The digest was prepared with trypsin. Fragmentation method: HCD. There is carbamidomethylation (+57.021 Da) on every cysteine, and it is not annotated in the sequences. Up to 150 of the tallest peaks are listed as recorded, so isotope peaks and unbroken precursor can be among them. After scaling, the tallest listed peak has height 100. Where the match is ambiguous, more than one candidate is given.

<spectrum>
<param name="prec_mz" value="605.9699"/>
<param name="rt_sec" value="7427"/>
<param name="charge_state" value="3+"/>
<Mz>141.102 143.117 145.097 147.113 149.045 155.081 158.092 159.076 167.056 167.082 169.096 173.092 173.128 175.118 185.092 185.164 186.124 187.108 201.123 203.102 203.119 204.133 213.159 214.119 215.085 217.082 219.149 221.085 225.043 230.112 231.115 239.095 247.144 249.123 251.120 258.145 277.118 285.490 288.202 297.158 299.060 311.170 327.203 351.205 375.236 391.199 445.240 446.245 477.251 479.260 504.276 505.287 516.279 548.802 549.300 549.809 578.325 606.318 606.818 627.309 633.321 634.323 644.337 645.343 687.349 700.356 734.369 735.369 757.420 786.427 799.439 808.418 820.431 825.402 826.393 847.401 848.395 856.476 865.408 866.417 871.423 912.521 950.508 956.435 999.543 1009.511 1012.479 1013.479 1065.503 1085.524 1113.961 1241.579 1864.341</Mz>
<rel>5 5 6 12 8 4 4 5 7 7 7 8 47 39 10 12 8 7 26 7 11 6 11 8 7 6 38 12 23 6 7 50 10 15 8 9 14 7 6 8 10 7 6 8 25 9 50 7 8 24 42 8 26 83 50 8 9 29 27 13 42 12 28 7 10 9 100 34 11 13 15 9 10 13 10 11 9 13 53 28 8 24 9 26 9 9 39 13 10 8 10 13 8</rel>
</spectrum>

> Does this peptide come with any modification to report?
No, none.

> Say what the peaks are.
y1 = 175.118, y2 = 288.202, y3 = 375.236, y4 = 504.276, y5 = 633.321, y6 = 734.369, y7 = 865.408, y8 = 1012.479, y11 = 1241.579, b2 = 247.144, y1-17 = 158.092, y7-18 = 847.401, y9-18 = 1065.503, b7-18 = 644.337, b9-18 = 786.427, a2 = 219.149, internal-TAG = 230.112, internal-VSA = 258.145, y5 isotope = 634.323, b7-18 isotope = 645.343, y6 isotope = 735.369, y7 isotope = 866.417, y8 isotope = 1013.479

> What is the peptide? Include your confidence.
VFTAGVSAAFMTEESLR
Confidence: confident

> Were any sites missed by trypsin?
No.

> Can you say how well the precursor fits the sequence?
Calculated m/z: 605.9697; error: +0.3 ppm.